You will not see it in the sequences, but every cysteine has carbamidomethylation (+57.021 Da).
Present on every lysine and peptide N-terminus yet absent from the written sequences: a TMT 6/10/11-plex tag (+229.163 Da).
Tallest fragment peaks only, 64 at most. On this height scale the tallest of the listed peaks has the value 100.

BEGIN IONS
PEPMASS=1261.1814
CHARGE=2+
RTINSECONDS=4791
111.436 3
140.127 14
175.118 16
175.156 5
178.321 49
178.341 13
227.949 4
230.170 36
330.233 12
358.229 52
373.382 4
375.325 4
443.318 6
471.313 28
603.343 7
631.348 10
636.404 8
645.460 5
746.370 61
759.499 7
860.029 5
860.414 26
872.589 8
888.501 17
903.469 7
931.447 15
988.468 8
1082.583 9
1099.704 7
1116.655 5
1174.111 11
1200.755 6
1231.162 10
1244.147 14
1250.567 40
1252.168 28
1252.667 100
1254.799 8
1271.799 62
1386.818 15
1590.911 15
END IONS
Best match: QLCDNAGFDATNILNKLR
Match probability: 99%
Could also be: none
Calculated monoisotopic mass: 2520.3524 Da | Error: -1.7 ppm
Peak assignments:
- y_1, 175.118
- y_3, 645.460
- y_4, 759.499
- y_5, 872.589
- y_7, 1099.704
- y_8, 1200.755
- y_9, 1271.799
- y_9^2+, 636.404
- y_10, 1386.818
- y_12, 1590.911
- y_14^2+, 888.501
- y_17^2+, 1082.583
- b_1, 358.229
- b_2, 471.313
- b_3, 631.348
- b_4, 746.370
- b_5, 860.414
- b_6, 931.447
- b_7, 988.468
- b_9, 1250.567
- b_17^2+, 1174.111
- a_1, 330.233
- a_2, 443.318
- a_3, 603.343
- prec-H2O^2+, 1252.168
- prec-NH3^2+, 1252.667
- intact tag, 230.170

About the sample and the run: Biological source: Homo sapiens. Sample conditions: material: cultured cells. The enzyme used for digestion was trypsin. Fragment spectra were generated by HCD and measured on Orbitrap Fusion Lumos.